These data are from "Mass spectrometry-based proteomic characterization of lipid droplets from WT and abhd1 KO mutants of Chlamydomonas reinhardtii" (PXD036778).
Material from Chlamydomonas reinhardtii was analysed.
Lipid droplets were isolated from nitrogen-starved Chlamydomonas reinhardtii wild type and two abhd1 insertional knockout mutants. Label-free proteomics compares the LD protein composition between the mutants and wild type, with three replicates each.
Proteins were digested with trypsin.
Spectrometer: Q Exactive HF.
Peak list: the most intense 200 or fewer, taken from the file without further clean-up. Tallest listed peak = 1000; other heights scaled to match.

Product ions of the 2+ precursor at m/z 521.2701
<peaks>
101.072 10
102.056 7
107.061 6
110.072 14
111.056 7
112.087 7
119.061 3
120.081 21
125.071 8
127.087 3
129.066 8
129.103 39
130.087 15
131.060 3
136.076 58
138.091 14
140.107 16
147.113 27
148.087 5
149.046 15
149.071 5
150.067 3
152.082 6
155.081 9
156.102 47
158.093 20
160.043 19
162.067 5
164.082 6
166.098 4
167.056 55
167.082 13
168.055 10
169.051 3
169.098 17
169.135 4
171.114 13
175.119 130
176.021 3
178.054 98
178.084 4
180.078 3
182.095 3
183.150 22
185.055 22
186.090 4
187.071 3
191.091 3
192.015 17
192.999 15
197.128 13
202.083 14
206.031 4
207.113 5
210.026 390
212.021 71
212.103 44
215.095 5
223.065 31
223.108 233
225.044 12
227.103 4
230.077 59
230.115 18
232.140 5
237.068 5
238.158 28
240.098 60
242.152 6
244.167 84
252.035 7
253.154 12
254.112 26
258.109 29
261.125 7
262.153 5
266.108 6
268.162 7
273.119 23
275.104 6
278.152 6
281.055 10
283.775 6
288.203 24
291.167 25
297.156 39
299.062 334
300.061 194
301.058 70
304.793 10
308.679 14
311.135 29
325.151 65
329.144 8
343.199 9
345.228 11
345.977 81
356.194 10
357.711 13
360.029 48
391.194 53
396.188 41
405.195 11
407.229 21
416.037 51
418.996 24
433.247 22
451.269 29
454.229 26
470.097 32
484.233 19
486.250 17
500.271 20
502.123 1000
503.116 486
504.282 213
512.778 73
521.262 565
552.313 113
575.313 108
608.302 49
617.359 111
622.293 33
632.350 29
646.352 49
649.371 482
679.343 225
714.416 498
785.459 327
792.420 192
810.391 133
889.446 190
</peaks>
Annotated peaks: 147.113: y1, 291.167: y3, 504.282: y6, 575.313: y7, 646.352: y8, 254.112: b3, 325.151: b4, 396.188: b5, 129.103: y1-H2O, 130.087: y1-NH3, 155.081: a2, 297.156: a4, 101.072: Q immonium
Top hit: [-17.0265]-QAAAAAAAAAGSK
Confidence: fairly high, 90%
Other contenders: -
Modifications: cyclisation to pyroglutamate on the N-terminus
Bond coverage: 7 of 12
Protein match: Uncharacterized protein (CHLRE_12g527650v5, A0A2K3D4K4)
Residues: 147-159
Taxon: Chlamydomonas reinhardtii
Observed mass: 1040.526 Da
Probable second peptide in the scan: QEAPLITDR (2+, m/z 521.78): 175.119: y1, 258.109: b2, 329.144: b3, 391.194: y3, 617.359: y5, 714.416: y6